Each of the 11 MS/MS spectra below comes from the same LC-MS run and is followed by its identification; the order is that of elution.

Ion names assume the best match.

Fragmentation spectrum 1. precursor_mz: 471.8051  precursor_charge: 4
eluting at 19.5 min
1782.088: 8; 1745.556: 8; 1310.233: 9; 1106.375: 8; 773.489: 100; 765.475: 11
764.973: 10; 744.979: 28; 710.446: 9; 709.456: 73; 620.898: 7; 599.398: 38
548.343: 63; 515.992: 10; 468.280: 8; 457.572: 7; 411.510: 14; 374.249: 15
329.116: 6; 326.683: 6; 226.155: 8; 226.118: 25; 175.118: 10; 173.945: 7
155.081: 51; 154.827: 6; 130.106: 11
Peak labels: 155.081 [internal-PG] | 175.118 [y1] | 226.118 [internal-PGA] | 226.155 [internal-KP] | 374.249 [y3] | 411.510 [y15^4] | 515.992 [y14^3] | 548.343 [y15^3] | 599.398 [y5] | 709.456 [y12^2] | 744.979 [y13^2] | 764.973 [y14-NH3^2] | 765.475 [y14-NH3^2+i] | 773.489 [y14^2]
Sequences that fit:
1) LKPGAPLRPKLNPKKAR [0.90]

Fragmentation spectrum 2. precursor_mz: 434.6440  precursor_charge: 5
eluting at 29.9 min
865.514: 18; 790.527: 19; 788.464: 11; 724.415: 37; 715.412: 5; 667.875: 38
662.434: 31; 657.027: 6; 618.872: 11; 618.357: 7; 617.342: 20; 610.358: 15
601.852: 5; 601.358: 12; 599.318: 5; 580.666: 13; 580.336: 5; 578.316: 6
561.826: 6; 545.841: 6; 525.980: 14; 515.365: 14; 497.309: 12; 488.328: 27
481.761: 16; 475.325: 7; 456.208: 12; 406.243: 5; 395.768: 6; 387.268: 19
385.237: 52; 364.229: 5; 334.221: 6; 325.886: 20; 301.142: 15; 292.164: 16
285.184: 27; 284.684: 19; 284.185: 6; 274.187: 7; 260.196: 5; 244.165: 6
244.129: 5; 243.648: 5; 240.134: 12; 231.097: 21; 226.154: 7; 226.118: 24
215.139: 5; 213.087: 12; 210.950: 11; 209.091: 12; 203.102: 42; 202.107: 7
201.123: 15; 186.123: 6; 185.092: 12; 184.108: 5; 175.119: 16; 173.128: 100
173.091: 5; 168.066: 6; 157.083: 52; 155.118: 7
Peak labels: 173.128 [a2] | 175.119 [y1] | 186.123 [internal-GK] | 201.123 [b2] | 203.102 [internal-TE-CO] | 213.087 [internal-TE-H2O] | 231.097 [internal-TE] | 274.187 [y2] | 292.164 [internal-YK] | 325.886 [y8^3] | 364.229 [y9^3] | 387.268 [y3] | 395.768 [y6^2] | 488.328 [y8^2] | 515.365 [y4] | 525.980 [y13^3] | 545.841 [y9^2] | 580.336 [y14^3] | 601.358 [y10-H2O^2] | 601.852 [y10-NH3^2] | 610.358 [y10^2] | 657.027 [y16^3] | 662.434 [y5] | 667.875 [y11^2] | 715.412 [y12-H2O^2] | 724.415 [y12^2] | 788.464 [y13^2] | 790.527 [y6]
Sequences that fit:
1) TVTEYKIDEDGKKFKIVR [0.99]

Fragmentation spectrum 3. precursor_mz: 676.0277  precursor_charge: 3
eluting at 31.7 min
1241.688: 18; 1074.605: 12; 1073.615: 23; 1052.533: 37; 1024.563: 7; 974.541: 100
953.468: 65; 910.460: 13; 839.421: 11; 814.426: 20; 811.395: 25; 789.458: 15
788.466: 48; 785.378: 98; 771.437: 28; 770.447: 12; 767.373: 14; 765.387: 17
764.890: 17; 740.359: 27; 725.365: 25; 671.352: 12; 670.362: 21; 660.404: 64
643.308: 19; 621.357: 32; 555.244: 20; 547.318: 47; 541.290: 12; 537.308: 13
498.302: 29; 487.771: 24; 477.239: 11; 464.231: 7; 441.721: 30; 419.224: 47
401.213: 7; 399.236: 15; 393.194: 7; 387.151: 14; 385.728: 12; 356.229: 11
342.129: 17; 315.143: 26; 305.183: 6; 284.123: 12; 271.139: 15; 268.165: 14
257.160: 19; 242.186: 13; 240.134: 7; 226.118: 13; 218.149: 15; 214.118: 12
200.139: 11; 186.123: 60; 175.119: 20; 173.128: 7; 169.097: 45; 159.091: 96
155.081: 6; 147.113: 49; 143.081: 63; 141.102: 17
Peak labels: 141.102 [internal-PA-CO] | 143.081 [b2] | 147.113 [y1] | 159.091 [imm W] | 169.097 [internal-PA] | 186.123 [a3] | 200.139 [y2-H2O] | 214.118 [b3] | 218.149 [y2] | 242.186 [internal-LK] | 257.160 [internal-AGK] | 268.165 [internal-PAV] | 271.139 [b4] | 284.123 [internal-DPA] | 305.183 [y3] | 315.143 [internal-WQ] | 356.229 [internal-LKN] | 385.728 [y7-H2O^2] | 387.151 [internal-VGDD] | 393.194 [b9^2] | 399.236 [b5] | 401.213 [y4-H2O] | 419.224 [y4] | 441.721 [b10^2] | 477.239 [b11^2] | 487.771 [y8^2] | 498.302 [b6] | 537.308 [y9^2] | 547.318 [y5] | 621.357 [y11^2] | 660.404 [y6] | 764.890 [y14^2] | 765.387 [y14^2+i] | 767.373 [b9-H2O] | 770.447 [y7-H2O] | 771.437 [y7-NH3] | 785.378 [b9] | 788.466 [y7] | 814.426 [y15^2] | 953.468 [b11] | 974.541 [y8] | 1052.533 [b12] | 1073.615 [y9] | 1241.688 [y11]
Sequences that fit:
1) AAAGKVGDDPAVWQLKNSAK [0.99]

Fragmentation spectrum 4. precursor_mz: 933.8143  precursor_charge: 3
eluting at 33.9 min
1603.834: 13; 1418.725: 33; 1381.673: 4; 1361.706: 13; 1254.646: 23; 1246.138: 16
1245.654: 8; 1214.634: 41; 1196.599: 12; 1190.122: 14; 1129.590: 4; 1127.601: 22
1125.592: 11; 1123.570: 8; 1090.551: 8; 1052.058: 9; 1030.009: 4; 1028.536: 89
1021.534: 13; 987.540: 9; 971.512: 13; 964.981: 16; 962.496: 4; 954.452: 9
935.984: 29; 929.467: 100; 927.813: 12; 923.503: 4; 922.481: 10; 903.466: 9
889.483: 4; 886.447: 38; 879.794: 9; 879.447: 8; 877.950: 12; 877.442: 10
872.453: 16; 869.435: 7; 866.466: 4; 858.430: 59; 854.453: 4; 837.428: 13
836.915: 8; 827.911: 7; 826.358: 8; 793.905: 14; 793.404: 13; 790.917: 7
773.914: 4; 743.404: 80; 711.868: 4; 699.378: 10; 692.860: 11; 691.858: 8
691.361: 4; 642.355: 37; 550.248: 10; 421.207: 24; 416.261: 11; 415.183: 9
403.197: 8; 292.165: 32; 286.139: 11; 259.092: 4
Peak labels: 259.092 [internal-EE] | 286.139 [internal-VAD] | 292.165 [b2] | 403.197 [b3-H2O] | 416.261 [y3] | 421.207 [b3] | 550.248 [b4] | 642.355 [y5] | 691.361 [b11^2] | 743.404 [y6] | 773.914 [y14^2] | 793.404 [b13^2] | 793.905 [y15-NH3^2] | 826.358 [b6] | 827.911 [b14-H2O^2] | 836.915 [b14^2] | 858.430 [y7] | 866.466 [y16^2] | 877.442 [b15-H2O^2] | 877.950 [b15-NH3^2] | 886.447 [b15^2] | 923.503 [y17^2] | 927.813 [parent-H2O^3] | 929.467 [y8] | 935.984 [b16^2] | 954.452 [b7] | 962.496 [b17-H2O^2] | 971.512 [b17^2] | 987.540 [y18^2] | 1028.536 [y9] | 1052.058 [y19^2] | 1125.592 [y20^2] | 1127.601 [y10] | 1190.122 [y21^2] | 1196.599 [b9] | 1214.634 [y11] | 1245.654 [y22-H2O^2] | 1246.138 [y22-NH3^2] | 1254.646 [y22^2] | 1361.706 [y12] | 1418.725 [y13] | 1603.834 [y15]
Sequences that fit:
1) YKEEFEKNKGKGFSVVADTPELQR [0.99]

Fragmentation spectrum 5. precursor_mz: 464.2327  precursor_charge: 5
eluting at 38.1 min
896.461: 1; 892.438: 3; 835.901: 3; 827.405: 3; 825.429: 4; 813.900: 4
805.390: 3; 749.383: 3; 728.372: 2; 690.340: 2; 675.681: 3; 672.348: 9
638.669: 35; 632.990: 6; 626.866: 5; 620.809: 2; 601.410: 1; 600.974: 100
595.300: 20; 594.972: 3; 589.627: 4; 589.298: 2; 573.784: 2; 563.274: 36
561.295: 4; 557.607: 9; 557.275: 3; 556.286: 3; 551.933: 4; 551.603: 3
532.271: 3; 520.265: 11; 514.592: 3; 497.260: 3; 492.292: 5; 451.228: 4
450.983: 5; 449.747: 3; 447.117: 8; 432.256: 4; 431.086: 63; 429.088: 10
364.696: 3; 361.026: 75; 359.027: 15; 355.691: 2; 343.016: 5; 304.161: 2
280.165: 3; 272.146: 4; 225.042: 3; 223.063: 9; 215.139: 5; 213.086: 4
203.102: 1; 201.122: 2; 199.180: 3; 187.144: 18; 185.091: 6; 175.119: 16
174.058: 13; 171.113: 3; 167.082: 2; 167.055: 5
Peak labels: 174.058 [b1] | 175.119 [y1] | 187.144 [internal-TI-CO] | 215.139 [internal-TI] | 272.146 [y4-H2O^2] | 304.161 [y2] | 432.256 [y3] | 520.265 [y11^3] | 561.295 [y4] | 563.274 [y12^3] | 573.784 [y8^2] | 600.974 [y13^3] | 638.669 [y14^3] | 672.348 [y15^3] | 690.340 [y5] | 805.390 [b12-H2O^2] | 827.405 [y6] | 835.901 [y12-NH3^2] | 892.438 [y13-NH3^2]
Sequences that fit:
1) (+42.01)-METILEQQRRYHEEKER [0.99]

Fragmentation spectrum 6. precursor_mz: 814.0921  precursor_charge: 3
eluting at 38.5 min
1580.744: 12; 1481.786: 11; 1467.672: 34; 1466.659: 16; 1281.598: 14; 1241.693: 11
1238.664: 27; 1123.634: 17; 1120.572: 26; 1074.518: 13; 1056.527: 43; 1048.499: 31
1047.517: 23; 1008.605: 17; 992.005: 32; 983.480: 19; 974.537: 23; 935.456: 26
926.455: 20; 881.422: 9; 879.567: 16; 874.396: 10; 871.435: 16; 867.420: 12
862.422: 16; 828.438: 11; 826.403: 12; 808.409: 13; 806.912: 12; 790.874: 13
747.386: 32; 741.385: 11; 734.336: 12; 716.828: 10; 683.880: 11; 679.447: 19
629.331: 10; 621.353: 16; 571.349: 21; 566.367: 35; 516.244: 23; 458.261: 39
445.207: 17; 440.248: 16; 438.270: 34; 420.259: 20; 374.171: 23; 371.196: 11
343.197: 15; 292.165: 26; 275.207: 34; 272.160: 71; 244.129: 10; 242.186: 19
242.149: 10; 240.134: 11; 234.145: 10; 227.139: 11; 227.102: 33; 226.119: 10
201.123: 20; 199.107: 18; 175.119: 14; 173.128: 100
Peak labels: 173.128 [a2] | 201.123 [b2] | 242.149 [internal-LQ] | 242.186 [internal-LK] | 244.129 [internal-DK] | 275.207 [y2] | 292.165 [internal-KY] | 420.259 [y3-H2O] | 438.270 [y3] | 440.248 [b4-H2O] | 458.261 [b4] | 566.367 [y4] | 571.349 [b5] | 679.447 [y5] | 683.880 [y11^2] | 716.828 [b12^2] | 741.385 [y12^2] | 747.386 [y18^3] | 806.912 [y13^2] | 808.409 [parent-NH3^3] | 828.438 [b7] | 862.422 [y14-H2O^2] | 871.435 [y14^2] | 879.567 [y7] | 881.422 [b15^2] | 926.455 [y15-H2O^2] | 935.456 [y15^2] | 983.480 [y16-NH3^2] | 992.005 [y16^2] | 1008.605 [y8] | 1047.517 [y17-H2O^2] | 1056.527 [y17^2] | 1074.518 [b9] | 1120.572 [y18^2] | 1123.634 [y9] | 1238.664 [y10] | 1481.786 [y12]
Sequences that fit:
1) SLKELQEMDKDDESLIKYKK [0.99]

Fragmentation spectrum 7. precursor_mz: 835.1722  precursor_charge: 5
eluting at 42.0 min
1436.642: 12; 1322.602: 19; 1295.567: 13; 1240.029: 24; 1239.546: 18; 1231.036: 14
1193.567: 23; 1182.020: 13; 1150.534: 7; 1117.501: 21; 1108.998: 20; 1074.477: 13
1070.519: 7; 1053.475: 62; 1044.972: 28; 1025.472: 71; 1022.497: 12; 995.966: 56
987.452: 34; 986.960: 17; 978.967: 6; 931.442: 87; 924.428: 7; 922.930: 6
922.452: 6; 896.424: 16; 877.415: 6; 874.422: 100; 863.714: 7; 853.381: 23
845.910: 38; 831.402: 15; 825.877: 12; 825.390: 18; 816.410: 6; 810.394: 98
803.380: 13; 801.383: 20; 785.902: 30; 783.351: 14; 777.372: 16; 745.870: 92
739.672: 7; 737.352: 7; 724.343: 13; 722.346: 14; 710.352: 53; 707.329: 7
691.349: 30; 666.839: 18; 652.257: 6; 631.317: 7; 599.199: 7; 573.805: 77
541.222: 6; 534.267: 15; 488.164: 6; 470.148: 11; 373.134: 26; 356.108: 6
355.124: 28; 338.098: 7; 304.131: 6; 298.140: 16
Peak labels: 298.140 [internal-AEP] | 304.131 [b3] | 355.124 [internal-ENE-H2O] | 373.134 [internal-ENE] | 488.164 [internal-DEQD] | 534.267 [internal-PHVAE] | 541.222 [internal-PAENE] | 573.805 [y10^2] | 631.317 [y11^2] | 666.839 [y12^2] | 691.349 [y6] | 710.352 [y13^2] | 737.352 [y14-NH3^2] | 745.870 [y14^2] | 783.351 [b15^2] | 801.383 [y15-H2O^2] | 810.394 [y15^2] | 825.390 [b8] | 845.910 [y16^2] | 874.422 [y17^2] | 877.415 [y8] | 896.424 [b9] | 922.930 [y18-NH3^2] | 931.442 [y18^2] | 986.960 [y19-H2O^2] | 987.452 [y19-NH3^2] | 995.966 [y19^2] | 1025.472 [b10] | 1044.972 [y20-NH3^2] | 1053.475 [y20^2] | 1108.998 [y21-NH3^2] | 1117.501 [y21^2] | 1182.020 [y22^2] | 1193.567 [b12] | 1231.036 [y23-NH3^2] | 1239.546 [y23^2] | 1322.602 [b13] | 1436.642 [b14]
Sequences that fit:
1) TAMSTPHVAEPAENEQDEQDENGAEASADLRADAMAKDR via the M+1 peak [0.90]

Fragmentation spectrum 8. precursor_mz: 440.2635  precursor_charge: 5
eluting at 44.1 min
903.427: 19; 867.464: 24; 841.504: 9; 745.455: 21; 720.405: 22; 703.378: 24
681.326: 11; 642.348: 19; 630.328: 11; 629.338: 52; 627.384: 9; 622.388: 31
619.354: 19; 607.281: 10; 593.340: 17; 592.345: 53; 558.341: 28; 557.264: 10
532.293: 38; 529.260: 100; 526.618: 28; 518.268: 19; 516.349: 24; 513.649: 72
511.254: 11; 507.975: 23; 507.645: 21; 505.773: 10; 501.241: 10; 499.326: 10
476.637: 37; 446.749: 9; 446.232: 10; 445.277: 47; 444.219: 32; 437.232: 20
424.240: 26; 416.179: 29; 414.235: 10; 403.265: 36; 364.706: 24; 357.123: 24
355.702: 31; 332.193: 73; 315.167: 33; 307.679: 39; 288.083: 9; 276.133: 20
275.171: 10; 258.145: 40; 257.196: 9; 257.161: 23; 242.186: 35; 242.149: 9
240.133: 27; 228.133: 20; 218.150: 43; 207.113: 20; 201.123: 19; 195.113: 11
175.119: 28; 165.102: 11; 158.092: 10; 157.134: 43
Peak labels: 242.186 [b2] | 257.161 [y2-H2O] | 258.145 [y2-NH3] | 275.171 [y2] | 288.083 [internal-GDD] | 403.265 [y3] | 414.235 [b4] | 416.179 [internal-KGDD] | 476.637 [y12^3] | 499.326 [y4-NH3] | 511.254 [b5-H2O] | 516.349 [y4] | 529.260 [b5] | 558.341 [y9^2] | 622.388 [y10^2] | 627.384 [y5-NH3] | 642.348 [b6] | 745.455 [y6]
Sequences that fit:
1) LKGDDLQAIKKELTQIKQK [0.99]

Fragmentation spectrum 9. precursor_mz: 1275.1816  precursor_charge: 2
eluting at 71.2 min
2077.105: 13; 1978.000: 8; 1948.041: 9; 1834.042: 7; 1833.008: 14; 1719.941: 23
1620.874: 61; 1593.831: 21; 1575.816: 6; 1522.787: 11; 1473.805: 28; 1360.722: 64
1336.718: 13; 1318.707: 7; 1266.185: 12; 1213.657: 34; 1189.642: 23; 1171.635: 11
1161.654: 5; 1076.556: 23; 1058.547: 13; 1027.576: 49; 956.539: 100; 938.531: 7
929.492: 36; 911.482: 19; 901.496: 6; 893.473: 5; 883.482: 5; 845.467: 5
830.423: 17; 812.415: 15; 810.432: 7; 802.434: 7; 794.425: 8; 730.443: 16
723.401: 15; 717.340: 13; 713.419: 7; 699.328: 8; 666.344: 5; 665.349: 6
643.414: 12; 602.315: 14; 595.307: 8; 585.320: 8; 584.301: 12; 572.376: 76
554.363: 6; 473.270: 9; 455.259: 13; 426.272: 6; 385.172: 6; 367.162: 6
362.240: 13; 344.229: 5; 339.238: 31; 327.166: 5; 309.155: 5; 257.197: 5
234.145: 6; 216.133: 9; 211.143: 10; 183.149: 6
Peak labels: 183.149 [internal-PL-CO] | 211.143 [internal-PL] | 216.133 [y2-H2O] | 234.145 [y2] | 257.197 [internal-KK] | 327.166 [b3-H2O] | 339.238 [internal-PLK] | 344.229 [y3-H2O] | 362.240 [y3] | 385.172 [internal-APES] | 426.272 [internal-PLKS] | 455.259 [b4-H2O] | 473.270 [b4] | 554.363 [y5-H2O] | 572.376 [y5] | 584.301 [b5-H2O] | 595.307 [internal-PESAPL] | 602.315 [b5] | 643.414 [y6] | 699.328 [b6-H2O] | 713.419 [y7-NH3] | 717.340 [b6] | 730.443 [y7] | 802.434 [y14-NH3^2] | 812.415 [b7-H2O] | 830.423 [b7] | 901.496 [a8] | 911.482 [b8-H2O] | 929.492 [b8] | 938.531 [y9-H2O] | 956.539 [y9] | 1027.576 [y10] | 1058.547 [b9-H2O] | 1076.556 [b9] | 1161.654 [a10] | 1171.635 [b10-H2O] | 1189.642 [b10] | 1213.657 [y11] | 1266.185 [parent-H2O^2] | 1318.707 [b11-H2O] | 1336.718 [b11] | 1360.722 [y12] | 1473.805 [y13] | 1522.787 [b12] | 1575.816 [b13-H2O] | 1593.831 [b13] | 1620.874 [y14] | 1719.941 [y15] | 1833.008 [y16] | 1948.041 [y17] | 1978.000 [b17] | 2077.105 [y18]
Sequences that fit:
1) ESKKEDLVFIFWAPESAPLKSK [0.99]

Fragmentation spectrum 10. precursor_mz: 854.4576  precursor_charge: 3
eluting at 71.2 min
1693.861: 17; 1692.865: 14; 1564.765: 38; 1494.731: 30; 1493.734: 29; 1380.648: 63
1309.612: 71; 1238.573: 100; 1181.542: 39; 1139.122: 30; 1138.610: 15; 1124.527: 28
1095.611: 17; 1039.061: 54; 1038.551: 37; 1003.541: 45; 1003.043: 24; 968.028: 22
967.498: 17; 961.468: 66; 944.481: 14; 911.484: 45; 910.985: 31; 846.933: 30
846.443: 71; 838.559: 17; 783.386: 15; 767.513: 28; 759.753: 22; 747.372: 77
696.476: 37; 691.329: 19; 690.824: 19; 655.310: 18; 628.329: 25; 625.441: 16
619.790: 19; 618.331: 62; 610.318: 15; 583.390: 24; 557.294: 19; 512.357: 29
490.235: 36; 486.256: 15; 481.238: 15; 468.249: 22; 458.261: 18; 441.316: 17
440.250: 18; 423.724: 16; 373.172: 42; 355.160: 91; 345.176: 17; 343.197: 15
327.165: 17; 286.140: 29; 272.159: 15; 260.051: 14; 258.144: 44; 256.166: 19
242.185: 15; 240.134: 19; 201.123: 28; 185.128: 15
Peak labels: 185.128 [internal-LA] | 201.123 [internal-LS] | 242.185 [internal-LK] | 256.166 [internal-LAA] | 258.144 [a3] | 272.159 [internal-SLA] | 286.140 [b3] | 343.197 [internal-SLAA] | 345.176 [a4] | 355.160 [b4-H2O] | 373.172 [b4] | 423.724 [y7^2] | 441.316 [internal-ALKK] | 458.261 [a5] | 468.249 [b5-H2O] | 481.238 [y8^2] | 486.256 [b5] | 490.235 [y4] | 557.294 [b6] | 610.318 [b7-H2O] | 618.331 [y5] | 619.790 [y11^2] | 628.329 [b7] | 655.310 [y12^2] | 690.824 [y13^2] | 691.329 [y13^2+i] | 747.372 [y6] | 846.443 [y7] | 846.933 [y16^2] | 910.985 [y17^2] | 911.484 [y17^2+i] | 961.468 [y8] | 1003.043 [y19^2] | 1003.541 [y19^2+i] | 1124.527 [y9] | 1138.610 [y22^2] | 1181.542 [y10] | 1238.573 [y11] | 1309.612 [y12] | 1380.648 [y13] | 1493.734 [y14] | 1494.731 [y14+i] | 1564.765 [y15] | 1692.865 [y16] | 1693.861 [y16+i]
Sequences that fit:
1) N(+0.98)GLSLAALKKALAAGGYDVEKNNSR [0.99]

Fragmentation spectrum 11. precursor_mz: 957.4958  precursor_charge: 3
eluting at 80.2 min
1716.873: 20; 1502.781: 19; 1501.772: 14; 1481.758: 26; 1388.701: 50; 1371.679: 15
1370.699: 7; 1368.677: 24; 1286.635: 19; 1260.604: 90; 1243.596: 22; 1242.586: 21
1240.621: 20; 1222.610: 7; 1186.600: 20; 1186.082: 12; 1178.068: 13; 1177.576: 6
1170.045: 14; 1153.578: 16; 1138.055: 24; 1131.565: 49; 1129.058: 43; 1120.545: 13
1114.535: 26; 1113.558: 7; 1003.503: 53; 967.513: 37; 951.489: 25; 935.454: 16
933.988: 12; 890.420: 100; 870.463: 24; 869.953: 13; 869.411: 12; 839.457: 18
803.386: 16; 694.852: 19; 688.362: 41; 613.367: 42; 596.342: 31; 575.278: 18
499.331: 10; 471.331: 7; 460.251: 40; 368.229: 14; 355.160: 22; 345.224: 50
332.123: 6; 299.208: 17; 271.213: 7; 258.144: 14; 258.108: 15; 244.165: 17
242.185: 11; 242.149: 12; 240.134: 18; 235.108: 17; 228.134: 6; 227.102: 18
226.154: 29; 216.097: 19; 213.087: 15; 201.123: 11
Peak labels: 201.123 [internal-IS] | 216.097 [internal-SQ] | 227.102 [internal-PE] | 228.134 [internal-LN] | 240.134 [internal-KE-H2O] | 242.149 [internal-QL] | 242.185 [internal-LK] | 258.108 [internal-EQ] | 258.144 [internal-KE] | 271.213 [a3] | 299.208 [b3] | 345.224 [y3] | 355.160 [internal-PEQ] | 368.229 [b4-H2O] | 460.251 [y4] | 575.278 [y5] | 596.342 [b6-NH3] | 613.367 [b6] | 688.362 [y6] | 694.852 [y12^2] | 803.386 [y7] | 839.457 [b8] | 869.953 [b15^2] | 890.420 [y8] | 933.988 [b16^2] | 951.489 [parent-NH3^3] | 967.513 [b9] | 1003.503 [y9] | 1113.558 [y10-H2O] | 1114.535 [y10-NH3] | 1120.545 [y19-NH3^2] | 1129.058 [y19^2] | 1131.565 [y10] | 1177.576 [y20-NH3^2] | 1178.068 [y20-NH3^2+i] | 1186.082 [y20^2] | 1222.610 [b11-H2O] | 1240.621 [b11] | 1242.586 [y11-H2O] | 1243.596 [y11-H2O+i] | 1260.604 [y11] | 1368.677 [b12] | 1370.699 [y12-H2O] | 1371.679 [y12-NH3] | 1388.701 [y12] | 1481.758 [b13] | 1501.772 [y13] | 1502.781 [y13+i] | 1716.873 [y15]
Sequences that fit:
1) KGISLNPEQWSQLKEQISDIDDAVR via the M+1 peak [0.90]

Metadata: Species sampled: Homo sapiens. Proteomic study of a single rheumatoid arthritis patient with inadequate response to DMARDs, sampled before and after 4 months of IL6 receptor inhibition with tocilizumab. Five leukocyte populations (CD14, CD4, CD8, CD19, CD56) were isolated by positive enrichment and profiled, with three replicate runs per population and time point. Sample conditions: clinical group: rheumatoid arthritis; material: CD14+ monocytes; method: LC-MS/MS Q Exactive. For digestion, trypsin was used. Which fragmentation method? HCD.